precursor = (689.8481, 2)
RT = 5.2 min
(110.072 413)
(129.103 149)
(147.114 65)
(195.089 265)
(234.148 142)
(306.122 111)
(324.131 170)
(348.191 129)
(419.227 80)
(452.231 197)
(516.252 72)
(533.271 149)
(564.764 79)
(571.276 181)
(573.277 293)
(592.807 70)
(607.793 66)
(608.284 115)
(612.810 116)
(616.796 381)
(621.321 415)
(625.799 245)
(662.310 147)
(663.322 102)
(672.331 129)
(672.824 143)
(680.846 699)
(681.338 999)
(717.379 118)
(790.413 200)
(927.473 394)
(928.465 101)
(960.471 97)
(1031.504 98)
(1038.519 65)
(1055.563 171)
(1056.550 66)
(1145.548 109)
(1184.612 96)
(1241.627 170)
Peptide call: HGEKHKENANSK
How sure: 99%
PTMs: none | Calculated mass: 1377.6749 Da | Precursor mass error: +4.9 ppm | Explained intensity: 89% | Cleavages seen: 11 of 11 | Protein: PIN domain protein (DEACI_0696, A0A8S0XV71) | Position in protein: 157-168 | Protein's organism: Acididesulfobacillus acetoxydans | Measured neutral mass: 1377.682 Da
Identified fragments: Imm-H at 110.072; y1-H2O at 129.103; y1 at 147.114; b2 at 195.089; y2 at 234.148; b3-H2O at 306.122; b3 at 324.131; y3 at 348.191; y4 at 419.227; b4 at 452.231; b9++ at 516.252; y5 at 533.271; b10-NH3++ at 564.764; b5-H2O at 571.276; b10++ at 573.277; y10++ at 592.807; b11-H2O++ at 607.793; b11-NH3++ at 608.284; y11-NH3++ at 612.810; b11++ at 616.796; y11++ at 621.321; y6 at 662.310; precursor-H2O++ at 680.846; precursor-NH3++ at 681.338; b6 at 717.379; y7 at 790.413; y8 at 927.473; b8 at 960.471; b9 at 1031.504; y9 at 1055.563; b10 at 1145.548; y10 at 1184.612; y11 at 1241.627

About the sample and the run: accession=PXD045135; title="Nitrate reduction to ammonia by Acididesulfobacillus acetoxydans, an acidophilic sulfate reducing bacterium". Sample species: Acididesulfobacillus acetoxydans. Sample details: strain: DSM 29876; material: cells; medium: anoxic basal medium with glycerol and yeast extract; time: mid-exponential phase; treatment: sulfate as electron acceptor (20 mM sulfate). The sample was digested using trypsin. The peptide ions were fragmented by HCD; the mass spectrometer was Orbitrap Exploris 480.